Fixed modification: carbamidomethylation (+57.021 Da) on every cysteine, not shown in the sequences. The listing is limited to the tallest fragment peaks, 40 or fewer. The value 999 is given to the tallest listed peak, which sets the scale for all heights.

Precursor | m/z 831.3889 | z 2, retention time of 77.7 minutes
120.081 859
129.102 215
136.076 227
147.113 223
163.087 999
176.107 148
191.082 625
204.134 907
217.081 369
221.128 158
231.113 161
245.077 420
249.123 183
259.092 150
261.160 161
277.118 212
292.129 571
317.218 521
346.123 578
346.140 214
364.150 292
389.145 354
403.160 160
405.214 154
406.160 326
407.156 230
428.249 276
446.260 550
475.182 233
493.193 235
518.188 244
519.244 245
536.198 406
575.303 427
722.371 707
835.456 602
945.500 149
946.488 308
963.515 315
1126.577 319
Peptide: [+43.0058]-FTDEYQLFEELGK
Match probability: 0.99
Modified residues: carbamylation on the N-terminus | Chemical formula: C76H108N16O26 | Calculated monoisotopic mass: 1660.7621 Da | Protein: Calcium/calmodulin-dependent protein kinase type II subunit delta (CAMK2D, Q13557) | Position in protein: 10-22 | Residues the ladder does not order: none
Fragment annotation:
ion	m/z
y1	147.11
y2	204.13
y3	317.22
y4	446.26
y5	575.30
y6	722.37
y7	835.46
y8	963.52
y9	1126.58
b1	191.08
b2	292.13
b3	407.16
b4	536.20
y1-H2O	129.10
y4-H2O	428.25
y8-H2O	945.50
y8-NH3	946.49
b3-H2O	389.15
b4-H2O	518.19
a1	163.09
internal TD	217.08
internal DE	245.08
internal FE-CO	249.12
internal EE	259.09
internal LF	261.16
internal FE	277.12
internal TDE	346.12
internal YQL	405.21
internal FEE	406.16
internal LFEE	519.24
immonium F	120.08
immonium Y	136.08

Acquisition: Organism: Homo sapiens. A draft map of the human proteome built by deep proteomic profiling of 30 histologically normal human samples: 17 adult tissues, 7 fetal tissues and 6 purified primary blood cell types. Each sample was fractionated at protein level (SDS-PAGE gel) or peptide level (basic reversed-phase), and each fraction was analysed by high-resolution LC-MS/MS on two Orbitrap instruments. Peptides were generated by digestion with trypsin. Fragmentation: HCD.